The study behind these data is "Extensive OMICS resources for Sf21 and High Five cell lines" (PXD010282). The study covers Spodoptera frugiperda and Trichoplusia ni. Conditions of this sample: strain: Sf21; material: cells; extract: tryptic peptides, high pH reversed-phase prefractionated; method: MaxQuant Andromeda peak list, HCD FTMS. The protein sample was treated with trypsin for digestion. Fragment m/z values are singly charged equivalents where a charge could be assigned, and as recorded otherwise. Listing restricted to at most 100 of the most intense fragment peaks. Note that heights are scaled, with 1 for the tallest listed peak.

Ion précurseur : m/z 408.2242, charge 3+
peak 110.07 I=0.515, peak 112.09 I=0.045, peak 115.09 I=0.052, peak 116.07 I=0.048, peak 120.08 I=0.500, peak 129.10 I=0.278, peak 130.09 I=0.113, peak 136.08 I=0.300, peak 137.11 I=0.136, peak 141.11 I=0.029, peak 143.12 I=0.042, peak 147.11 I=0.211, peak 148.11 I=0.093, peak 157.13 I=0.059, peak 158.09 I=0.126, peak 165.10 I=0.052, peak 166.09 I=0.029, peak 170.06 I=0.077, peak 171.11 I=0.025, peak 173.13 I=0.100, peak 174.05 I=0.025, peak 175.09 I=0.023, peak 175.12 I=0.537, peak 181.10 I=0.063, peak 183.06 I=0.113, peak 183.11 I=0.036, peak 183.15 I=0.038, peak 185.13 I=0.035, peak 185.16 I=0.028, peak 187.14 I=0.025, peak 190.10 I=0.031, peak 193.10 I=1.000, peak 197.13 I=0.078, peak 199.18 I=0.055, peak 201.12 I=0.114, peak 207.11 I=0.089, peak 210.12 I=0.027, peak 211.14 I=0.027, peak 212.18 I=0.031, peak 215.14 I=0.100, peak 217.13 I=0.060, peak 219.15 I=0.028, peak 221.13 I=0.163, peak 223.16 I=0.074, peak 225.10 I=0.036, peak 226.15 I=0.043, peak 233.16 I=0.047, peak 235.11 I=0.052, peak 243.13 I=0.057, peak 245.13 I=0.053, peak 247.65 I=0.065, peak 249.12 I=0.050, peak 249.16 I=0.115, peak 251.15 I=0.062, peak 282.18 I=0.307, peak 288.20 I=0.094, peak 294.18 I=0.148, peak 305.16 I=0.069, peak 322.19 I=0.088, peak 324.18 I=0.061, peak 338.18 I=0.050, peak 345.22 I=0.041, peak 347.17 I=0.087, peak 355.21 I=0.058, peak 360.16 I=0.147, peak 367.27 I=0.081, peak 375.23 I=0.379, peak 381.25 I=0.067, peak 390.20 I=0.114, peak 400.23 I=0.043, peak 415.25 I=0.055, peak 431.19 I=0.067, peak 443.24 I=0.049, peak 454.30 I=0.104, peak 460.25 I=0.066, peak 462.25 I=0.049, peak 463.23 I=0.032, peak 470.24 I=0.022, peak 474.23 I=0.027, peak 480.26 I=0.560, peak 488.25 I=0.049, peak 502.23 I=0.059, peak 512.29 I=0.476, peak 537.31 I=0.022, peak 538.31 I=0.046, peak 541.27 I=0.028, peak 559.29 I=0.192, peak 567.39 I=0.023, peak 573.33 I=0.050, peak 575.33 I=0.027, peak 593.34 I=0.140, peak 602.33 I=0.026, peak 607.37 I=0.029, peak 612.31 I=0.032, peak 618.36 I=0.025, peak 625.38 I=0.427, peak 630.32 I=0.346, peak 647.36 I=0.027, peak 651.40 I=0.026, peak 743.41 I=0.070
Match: KPFDAALASFR
Probability: 99%
Modifications: none
Elemental formula: C57H87N15O15
Share of listed intensity explained: 30%
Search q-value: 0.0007
Annotated peaks: 480.26 [y4] | 175.12 [y1] | 120.08 [imm. F] | 630.32 [b6] | 559.29 [b5] | 360.16 [int(PFD)] | 593.34 [y5] | 158.09 [y1-NH3] | 322.19 [y2] | 743.41 [b7] | 305.16 [y2-NH3] | 431.19 [int(PFDA)] | 502.23 [int(PFDAA)] | 355.21 [b3-H2O] | 462.25 [y4-H2O] | 488.25 [b4] | 112.09 [imm. R-NH3] | 226.15 [b2] | 345.22 [a3] | 612.31 [b6-H2O] | 463.23 [y4-NH3] | 541.27 [b5-H2O] | 647.36 [y6-NH3] | 575.33 [y5-H2O] | 602.33 [a6] | 470.24 [b4-H2O]